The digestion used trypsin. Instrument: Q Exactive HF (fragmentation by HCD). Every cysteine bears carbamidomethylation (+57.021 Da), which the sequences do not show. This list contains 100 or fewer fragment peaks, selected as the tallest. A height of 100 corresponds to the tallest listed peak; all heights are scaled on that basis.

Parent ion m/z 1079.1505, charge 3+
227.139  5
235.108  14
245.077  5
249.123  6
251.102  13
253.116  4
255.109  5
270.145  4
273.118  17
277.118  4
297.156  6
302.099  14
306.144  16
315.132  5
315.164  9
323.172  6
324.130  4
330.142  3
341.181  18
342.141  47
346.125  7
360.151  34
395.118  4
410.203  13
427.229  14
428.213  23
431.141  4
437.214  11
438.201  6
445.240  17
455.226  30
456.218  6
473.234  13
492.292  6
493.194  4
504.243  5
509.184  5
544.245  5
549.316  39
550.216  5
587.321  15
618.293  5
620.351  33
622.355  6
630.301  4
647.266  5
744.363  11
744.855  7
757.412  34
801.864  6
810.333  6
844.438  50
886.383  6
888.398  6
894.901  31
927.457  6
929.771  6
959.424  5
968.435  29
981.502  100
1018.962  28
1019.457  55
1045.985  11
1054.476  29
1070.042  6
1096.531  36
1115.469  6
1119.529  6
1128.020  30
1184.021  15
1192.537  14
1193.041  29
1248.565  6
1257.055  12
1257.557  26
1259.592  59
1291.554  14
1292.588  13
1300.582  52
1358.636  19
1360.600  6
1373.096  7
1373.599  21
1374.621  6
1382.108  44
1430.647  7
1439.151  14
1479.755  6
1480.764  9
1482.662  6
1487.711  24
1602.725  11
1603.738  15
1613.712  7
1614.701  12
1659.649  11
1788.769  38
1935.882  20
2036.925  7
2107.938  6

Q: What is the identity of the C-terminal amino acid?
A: Residue: arginine (R).

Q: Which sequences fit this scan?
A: SANSLYSEEFATFGEDEVYDHSHAGGFIR (0.99)

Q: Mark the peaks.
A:
| m/z | ion |
|---|---|
| 492.292 | y4 |
| 549.316 | y5 |
| 620.351 | y6 |
| 757.412 | y7 |
| 844.438 | y8 |
| 981.502 | y9 |
| 1096.531 | y10 |
| 1259.592 | y11 |
| 630.301 | y11++ |
| 1358.636 | y12 |
| 1487.711 | y13 |
| 744.363 | y13++ |
| 1602.725 | y14 |
| 801.864 | y14++ |
| 1788.769 | y16 |
| 894.901 | y16++ |
| 1935.882 | y17 |
| 968.435 | y17++ |
| 2036.925 | y18 |
| 1018.962 | y18++ |
| 2107.938 | y19 |
| 1054.476 | y19++ |
| 1128.020 | y20++ |
| 1192.537 | y21++ |
| 1257.055 | y22++ |
| 1382.108 | y24++ |
| 273.118 | b3 |
| 360.151 | b4 |
| 473.234 | b5 |
| 1300.582 | b12 |
| 886.383 | y16-NH3++ |
| 959.424 | y17-H2O++ |
| 1045.985 | y19-NH3++ |
| 1184.021 | y21-NH3++ |
| 1248.565 | y22-NH3++ |
| 1291.554 | y23-H2O++ |
| 1373.096 | y24-H2O++ |
| 1373.599 | y24-NH3++ |
| 255.109 | b3-H2O |
| 342.141 | b4-H2O |
| 455.226 | b5-H2O |
| 456.218 | b5-NH3 |
| 618.293 | b6-H2O |
| 445.240 | a5 |
| 245.077 | int(ED) |
| 249.123 | int(TF) |
| 251.102 | int(YS) |
| 277.118 | int(EF) |
| 297.156 | int(NSL-H2O) |
| 302.099 | int(GED) |
| 306.144 | int(TFG) |
| 315.164 | int(NSL) |
| 346.125 | int(SEE) |
| 431.141 | int(GEDE) |
| 493.194 | int(SEEF) |
| 1019.457 | y18++ 13C |
| 1193.041 | y21++ 13C |
| 1257.557 | y22++ 13C |
| 1603.738 | y14 13C |

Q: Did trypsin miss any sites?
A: Missed sites: 0.

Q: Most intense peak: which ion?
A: m/z: 981.502 | Ion: y9 | Description: the last 9 residues (HSHAGGFIR), charge 1+

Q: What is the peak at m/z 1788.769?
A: m/z 1788.769 represents y16, namely the last 16 residues (GEDEVYDHSHAGGFIR), charge 1+.